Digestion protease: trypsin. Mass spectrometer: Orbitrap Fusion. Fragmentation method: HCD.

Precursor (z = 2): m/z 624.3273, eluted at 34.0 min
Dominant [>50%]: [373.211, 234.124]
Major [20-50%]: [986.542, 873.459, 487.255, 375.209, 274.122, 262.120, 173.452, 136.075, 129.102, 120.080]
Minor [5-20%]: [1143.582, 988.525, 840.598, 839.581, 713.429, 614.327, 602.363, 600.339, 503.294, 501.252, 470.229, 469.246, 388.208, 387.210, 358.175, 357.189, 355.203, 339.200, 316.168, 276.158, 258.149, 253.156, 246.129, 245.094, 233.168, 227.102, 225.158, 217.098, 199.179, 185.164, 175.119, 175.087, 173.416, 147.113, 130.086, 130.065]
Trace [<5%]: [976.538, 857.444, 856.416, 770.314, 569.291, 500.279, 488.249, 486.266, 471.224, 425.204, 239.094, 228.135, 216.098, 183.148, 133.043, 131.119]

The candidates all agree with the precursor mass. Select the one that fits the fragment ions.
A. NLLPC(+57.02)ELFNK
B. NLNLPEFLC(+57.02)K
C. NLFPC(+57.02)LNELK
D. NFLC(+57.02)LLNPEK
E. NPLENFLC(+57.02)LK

NFLC(+57.02)LLNPEK, option D.

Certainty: 0.99
Identified fragments:
120.080	immonium F
129.102	y1-H2O
130.086	y1-NH3
133.043	immonium C(cam)
147.113	y1
228.135	internal LN
234.124	a2
245.094	b2-NH3
246.129	internal LC(+57.02)-CO
258.149	y2-H2O
262.120	b2
274.122	internal LC(+57.02)
276.158	y2
355.203	y3-H2O
357.189	b3-H2O
358.175	b3-NH3
373.211	y3
375.209	b3
387.210	internal LC(+57.02)L
469.246	y4-H2O
470.229	y4-NH3
487.255	y4
501.252	internal C(+57.02)LLN
600.339	y5
713.429	y6
857.444	b7-H2O
873.459	y7
986.542	y8